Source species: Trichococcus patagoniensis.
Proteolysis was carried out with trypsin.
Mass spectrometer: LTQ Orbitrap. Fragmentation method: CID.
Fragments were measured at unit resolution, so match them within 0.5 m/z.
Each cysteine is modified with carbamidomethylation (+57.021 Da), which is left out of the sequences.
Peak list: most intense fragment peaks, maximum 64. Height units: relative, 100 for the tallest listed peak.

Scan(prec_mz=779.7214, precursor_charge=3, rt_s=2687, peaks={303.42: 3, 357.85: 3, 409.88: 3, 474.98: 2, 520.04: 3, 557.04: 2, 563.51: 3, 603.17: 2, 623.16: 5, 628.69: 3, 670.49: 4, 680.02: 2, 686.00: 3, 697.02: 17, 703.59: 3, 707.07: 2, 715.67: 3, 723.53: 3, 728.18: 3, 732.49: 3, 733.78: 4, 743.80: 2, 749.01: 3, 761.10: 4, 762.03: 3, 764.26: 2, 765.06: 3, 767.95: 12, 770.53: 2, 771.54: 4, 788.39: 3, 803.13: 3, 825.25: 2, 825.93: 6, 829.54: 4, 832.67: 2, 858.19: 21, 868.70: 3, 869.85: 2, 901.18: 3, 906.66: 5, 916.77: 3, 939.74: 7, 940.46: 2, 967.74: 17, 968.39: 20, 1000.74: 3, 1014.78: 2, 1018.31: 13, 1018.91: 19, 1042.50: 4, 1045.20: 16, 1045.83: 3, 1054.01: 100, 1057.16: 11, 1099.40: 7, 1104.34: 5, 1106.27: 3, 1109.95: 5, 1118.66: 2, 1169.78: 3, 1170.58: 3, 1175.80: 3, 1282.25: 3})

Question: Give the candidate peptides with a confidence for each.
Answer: TEATGYGLVYYTQEMLKANGK
Assignment confidence: 99%

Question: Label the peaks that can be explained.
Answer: 623.16 b6; 680.02 b7; 697.02 y19-H2O^3+; 829.54 y14^2+; 858.19 y15^2+; 968.39 y17^2+; 1018.31 y9; 1018.91 y18^2+; 1045.20 y19-H2O^2+ or y19-NH3^2+; 1054.01 y19^2+; 1118.66 y20^2+

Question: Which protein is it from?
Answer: Glutamate dehydrogenase (C8U37_101216, A0A2T5IRC4), residues 209 to 229.

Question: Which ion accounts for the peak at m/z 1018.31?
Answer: m/z 1018.31 is assigned as y9, that is, the last 9 residues (QEMLKANGK), charge 1+.

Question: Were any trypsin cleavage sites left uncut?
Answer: 1, C-terminal to K17.

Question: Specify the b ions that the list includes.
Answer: b6 and b7.